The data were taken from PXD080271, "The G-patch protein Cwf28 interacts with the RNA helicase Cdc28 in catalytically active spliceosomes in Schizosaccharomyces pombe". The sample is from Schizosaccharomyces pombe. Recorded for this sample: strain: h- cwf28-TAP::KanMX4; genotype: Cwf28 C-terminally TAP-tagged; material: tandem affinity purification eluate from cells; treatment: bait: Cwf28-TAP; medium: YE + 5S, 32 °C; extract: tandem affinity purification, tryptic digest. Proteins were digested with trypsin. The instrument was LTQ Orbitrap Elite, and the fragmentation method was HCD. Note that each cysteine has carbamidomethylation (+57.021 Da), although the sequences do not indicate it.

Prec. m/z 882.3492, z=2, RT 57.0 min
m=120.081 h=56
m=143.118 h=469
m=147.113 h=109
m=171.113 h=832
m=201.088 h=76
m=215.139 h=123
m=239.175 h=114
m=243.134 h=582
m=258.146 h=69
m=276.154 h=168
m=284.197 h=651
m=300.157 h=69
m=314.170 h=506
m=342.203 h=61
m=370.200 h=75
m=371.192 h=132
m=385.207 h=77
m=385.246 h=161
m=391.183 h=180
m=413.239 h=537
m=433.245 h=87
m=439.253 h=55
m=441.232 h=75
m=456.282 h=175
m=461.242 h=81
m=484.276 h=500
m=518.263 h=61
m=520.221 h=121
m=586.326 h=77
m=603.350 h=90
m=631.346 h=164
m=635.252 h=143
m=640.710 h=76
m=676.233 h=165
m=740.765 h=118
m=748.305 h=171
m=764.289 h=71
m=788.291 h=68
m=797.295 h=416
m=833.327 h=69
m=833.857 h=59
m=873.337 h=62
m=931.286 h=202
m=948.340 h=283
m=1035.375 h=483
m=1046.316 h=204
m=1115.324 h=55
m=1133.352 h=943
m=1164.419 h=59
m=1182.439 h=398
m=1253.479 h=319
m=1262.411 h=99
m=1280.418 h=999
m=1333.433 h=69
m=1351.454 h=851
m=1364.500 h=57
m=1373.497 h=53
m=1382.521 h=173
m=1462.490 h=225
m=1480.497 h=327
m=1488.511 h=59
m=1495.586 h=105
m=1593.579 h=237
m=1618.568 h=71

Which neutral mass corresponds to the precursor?
Take the m/z, subtract 1.00728, multiply what remains by 2, and you get 1762.684 Da.

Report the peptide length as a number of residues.
It has 15 residues.

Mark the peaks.
y(1) 147.113
y(2) 276.154
y(3) 391.183
y(4) 520.221
y(5) 635.252
y(6) 764.289
y(7) 931.286
y(8) 1046.316
y(9) 1133.352
y(10) 1280.418
y(10)++ 640.710
y(11) 1351.454
y(11)++ 676.233
y(12) 1480.497
y(13) 1593.579
y(13)++ 797.295
b(2) 171.113
b(3) 284.197
b(4) 413.239
b(5) 484.276
b(6) 631.346
b(12) 1373.497
y(2)-H2O 258.146
y(8)-H3PO4 948.340
y(9)-H3PO4 1035.375
y(10)-H3PO4 1182.439
y(10)-H2O 1262.411
y(11)-H3PO4 1253.479
y(11)-H2O 1333.433
y(12)-H3PO4 1382.521
y(12)-H2O 1462.490
y(13)-H3PO4++ 748.305
y(13)-H2O++ 788.291
a(2) 143.118
a(4) 385.246
a(5) 456.282
a(6) 603.350
precursor-H2O++ 873.337
int(EA) 201.088
int(LE-CO) 215.139
int(LE) 243.134
int(LEA) 314.170
int(VLE) 342.203
int(LEAF) 461.242
imm. F 120.081

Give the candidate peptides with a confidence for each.
AVLEAFSDS(ph)EDEDEK
Confidence: near certain, 99%

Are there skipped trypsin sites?
No, none.